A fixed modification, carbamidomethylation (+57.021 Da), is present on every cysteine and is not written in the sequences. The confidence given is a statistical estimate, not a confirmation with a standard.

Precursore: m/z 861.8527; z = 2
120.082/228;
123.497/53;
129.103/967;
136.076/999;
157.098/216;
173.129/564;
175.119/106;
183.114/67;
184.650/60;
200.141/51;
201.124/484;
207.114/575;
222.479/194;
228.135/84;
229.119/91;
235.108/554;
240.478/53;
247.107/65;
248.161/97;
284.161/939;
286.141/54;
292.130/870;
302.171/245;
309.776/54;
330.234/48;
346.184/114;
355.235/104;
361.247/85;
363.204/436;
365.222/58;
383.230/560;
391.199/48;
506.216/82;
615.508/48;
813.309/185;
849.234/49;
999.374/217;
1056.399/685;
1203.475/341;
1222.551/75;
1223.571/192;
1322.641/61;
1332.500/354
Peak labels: [(175.12, "y(1) +R"), (346.18, "y(3) +GN"), (506.22, "y(4) +C"), (813.31, "y(6) +CF"), (999.37, "y(8) +GE"), (1056.40, "y(9) +G"), (1203.48, "y(10) +F"), (1332.50, "y(11) +E"), (235.11, "b(2) +YA"), (292.13, "b(3) +G"), (391.20, "b(4) +V"), (207.11, "a(2)"), (363.20, "a(4)"), (129.10, "internal GV-CO"), (157.10, "internal GV"), (201.12, "internal VE-CO"), (228.14, "internal AGV"), (229.12, "internal VE"), (286.14, "internal GVE"), (120.08, "immonium F"), (136.08, "immonium Y")]
Leading candidate: YAGVEFGGECFCGNR
Probability: 99%
Elemental formula: C73H103N21O24S2
Calculated monoisotopic mass: 1721.6926 Da
Error: -1.0 ppm
Intensity explained: 67%
Backbone bonds with an ion: 10 of 14
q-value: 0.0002
Source protein: WSC domain-containing protein (SMACR_04850, A0A8S8ZXU5)
Protein positions: 183-197
Species: Sordaria macrospora
Neutral mass: 1721.691 Da
Residues the ladder does not order: Y1-A2, G8-E9, C10-F11, G13-N14

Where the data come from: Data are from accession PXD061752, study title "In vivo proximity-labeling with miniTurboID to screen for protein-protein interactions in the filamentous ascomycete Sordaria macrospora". The sample material stems from Sordaria macrospora. Proximity labeling (BioID) with a smaller miniTurboID biotin ligase was tested in the filamentous fungus Sordaria macrospora, using the STRIPAK interactor SCI1 as bait. Strains expressing SCI1-TurboID, SCI1-miniTurboID (complementing a sci1 deletion) or free TurboID (control) were grown in three biological replicates, and biotinylated proteins were enriched and identified by label-free LC-MS. Sample conditions: material: mycelium, biotin affinity-enriched proteins; medium: Biomalt maize medium. Enzyme used for proteolysis: trypsin. Note that the instrument was Q Exactive HF. These are deconvoluted peaks, so an ion of higher charge, the precursor included, can appear at its 1+ m/z.